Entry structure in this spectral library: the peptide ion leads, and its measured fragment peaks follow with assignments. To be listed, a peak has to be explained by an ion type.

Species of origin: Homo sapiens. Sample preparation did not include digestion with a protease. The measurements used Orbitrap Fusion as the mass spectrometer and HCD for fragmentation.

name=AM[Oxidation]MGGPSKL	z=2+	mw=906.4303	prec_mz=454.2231
| Peak m/z | Int. | annotation |
| :--- | :--- | :--- |
| 84.081 | 40 | immonium K-17 |
| 86.097 | 18 | immonium L/I |
| 104.053 | 7 | immonium M |
| 132.102 | 14 | y1 |
| 155.082 | 19 | b2-64 |
| 219.081 | 65 | b2 |
| 260.198 | 14 | y2 |
| 299.137 | 10 | internal-GGPS |
| 313.189 | 12 | internal-PSK |
| 388.677 | 19 | b8^2 |
| 418.706 | 9 | y8^2 |
| 422.226 | 22 | precursor-64^2 |
| 444.286 | 14 | y4 |
| 445.221 | 7 | precursor-18^2 |
| 501.306 | 12 | y5 |
| 558.328 | 43 | y6 |
| 648.253 | 10 | b7 |
| 689.369 | 100 | y7 |
| 776.348 | 12 | b8 |
ID confidence: high, 99%

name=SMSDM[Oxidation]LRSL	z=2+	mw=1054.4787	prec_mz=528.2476
| Peak m/z | Int. | annotation |
| :--- | :--- | :--- |
| 86.096 | 55 | immonium L/I |
| 104.053 | 10 | immonium M |
| 132.102 | 6 | y1 |
| 191.085 | 61 | a2 |
| 201.123 | 10 | y2-18 |
| 219.080 | 26 | b2 |
| 219.134 | 8 | y2 |
| 375.235 | 16 | y3 |
| 419.210 | 12 | y7^2 |
| 488.319 | 13 | y4 |
| 496.246 | 8 | precursor-64^2 |
| 519.241 | 18 | precursor-18^2 |
| 571.356 | 17 | y5-64 |
| 635.354 | 13 | y5 |
| 686.383 | 11 | y6-64 |
| 750.381 | 15 | y6 |
| 773.414 | 53 | y7-64 |
| 837.412 | 100 | y7 |
ID confidence: high, 99%

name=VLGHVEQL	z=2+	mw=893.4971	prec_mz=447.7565
| Peak m/z | Int. | annotation |
| :--- | :--- | :--- |
| 84.044 | 22 | immonium E-18 |
| 86.096 | 100 | immonium L/I |
| 101.071 | 14 | immonium Q |
| 110.071 | 41 | immonium H |
| 132.102 | 38 | y1 |
| 167.093 | 16 | internal-GH-28 |
| 185.165 | 47 | a2 |
| 195.088 | 46 | internal-GH |
| 209.140 | 7 | internal-HV-28 |
| 213.160 | 18 | b2 |
| 237.135 | 9 | internal-HV |
| 242.150 | 12 | y2-18 |
| 243.134 | 13 | y2-17 |
| 294.156 | 28 | internal-GHV |
| 308.172 | 36 | internal-LGH |
| 379.246 | 17 | a4 |
| 382.209 | 30 | b7^2 |
| 407.241 | 26 | b4 |
| 423.199 | 13 | internal-GHVE |
| 439.243 | 46 | precursor-17^2 |
| 506.309 | 12 | b5 |
| 635.351 | 29 | b6 |
| 664.341 | 14 | y6-18 |
| 665.327 | 19 | y6-17 |
| 682.352 | 29 | y6 |
| 763.409 | 49 | b7 |
| 778.410 | 13 | y7-17 |
| 795.431 | 7 | y7 |
ID confidence: high, 99%